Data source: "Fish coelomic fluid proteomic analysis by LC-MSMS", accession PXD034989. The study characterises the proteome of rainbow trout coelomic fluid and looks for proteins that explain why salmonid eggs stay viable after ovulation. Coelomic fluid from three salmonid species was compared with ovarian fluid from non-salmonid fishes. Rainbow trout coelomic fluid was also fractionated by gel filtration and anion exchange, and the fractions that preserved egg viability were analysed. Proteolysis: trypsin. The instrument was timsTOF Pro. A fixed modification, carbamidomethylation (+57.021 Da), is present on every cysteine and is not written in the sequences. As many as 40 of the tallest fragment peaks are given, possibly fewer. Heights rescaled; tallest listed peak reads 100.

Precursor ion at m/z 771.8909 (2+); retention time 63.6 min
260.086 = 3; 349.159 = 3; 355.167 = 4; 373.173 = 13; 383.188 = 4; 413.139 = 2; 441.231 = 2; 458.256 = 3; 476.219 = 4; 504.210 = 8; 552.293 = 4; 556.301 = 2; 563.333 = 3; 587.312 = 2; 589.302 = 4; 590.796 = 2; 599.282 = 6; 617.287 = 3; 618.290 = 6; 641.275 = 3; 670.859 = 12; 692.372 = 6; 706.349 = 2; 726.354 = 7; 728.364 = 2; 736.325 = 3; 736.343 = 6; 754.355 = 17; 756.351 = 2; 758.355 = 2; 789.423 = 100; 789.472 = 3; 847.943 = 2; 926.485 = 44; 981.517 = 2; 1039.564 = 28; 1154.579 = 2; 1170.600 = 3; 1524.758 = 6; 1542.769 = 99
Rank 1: SDGLMLHPEFLQR [firm]
Mass error: +0.8 ppm
Backbone bonds with an ion: 9 of 12
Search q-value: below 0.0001
Order not shown by the fragments: F10-R13
Labelled peaks: 563.333 (y4) | 692.372 (y5) | 789.423 (y6) | 926.485 (y7) | 1039.564 (y8) | 1170.600 (y9) | 670.859 (y11++) | 728.364 (y12++) | 260.086 (b3) | 373.173 (b4) | 504.210 (b5) | 617.287 (b6) | 754.355 (b7) | 355.167 (b4-H2O) | 599.282 (b6-H2O) | 736.343 (b7-H2O) | 476.219 (a5) | 589.302 (a6) | 726.354 (a7) | 1542.769 (precursor)